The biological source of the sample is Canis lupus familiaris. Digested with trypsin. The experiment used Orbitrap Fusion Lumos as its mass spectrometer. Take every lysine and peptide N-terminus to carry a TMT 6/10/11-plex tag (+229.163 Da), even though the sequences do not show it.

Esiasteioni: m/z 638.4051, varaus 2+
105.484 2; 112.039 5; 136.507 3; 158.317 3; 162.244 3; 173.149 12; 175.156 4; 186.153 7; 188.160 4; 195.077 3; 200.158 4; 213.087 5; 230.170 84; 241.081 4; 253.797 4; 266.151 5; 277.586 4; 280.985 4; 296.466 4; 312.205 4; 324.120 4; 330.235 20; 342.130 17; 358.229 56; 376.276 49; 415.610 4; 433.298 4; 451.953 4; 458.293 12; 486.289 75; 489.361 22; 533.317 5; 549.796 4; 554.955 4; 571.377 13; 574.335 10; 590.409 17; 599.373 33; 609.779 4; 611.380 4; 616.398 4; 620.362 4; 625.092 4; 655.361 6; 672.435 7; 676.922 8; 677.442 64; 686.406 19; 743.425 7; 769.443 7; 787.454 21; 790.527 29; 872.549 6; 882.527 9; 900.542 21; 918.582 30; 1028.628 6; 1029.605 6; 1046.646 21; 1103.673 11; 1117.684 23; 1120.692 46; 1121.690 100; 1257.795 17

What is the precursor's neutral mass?
Neutral mass = 2 × (m/z − 1.00728) = 1274.796 Da.

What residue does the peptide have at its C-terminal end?
K = lysine.

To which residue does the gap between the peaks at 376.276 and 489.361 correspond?
The gap equals 113.085 and corresponds to leucine or isoleucine (L/I), which has a residue mass of 113.084.

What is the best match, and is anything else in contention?
  QQISTLK (99%)

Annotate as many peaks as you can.
y1 376.276 | y2 489.361 | y3 590.409 | y4 677.442 | y5 790.527 | y6 918.582 | b1 358.229 | b2 486.289 | b3 599.373 | b4 686.406 | b5 787.454 | b6 900.542 | b5-H2O 769.443 | b6-H2O 882.527 | a1 330.235 | a2 458.293 | a3 571.377 | cleaved tag 230.170

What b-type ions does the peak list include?
b1, b2, b3, b4, b5 and b6.

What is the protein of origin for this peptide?
General vesicular transport factor p115 (USO1, A0A8C0RKH7), residues 682 to 688.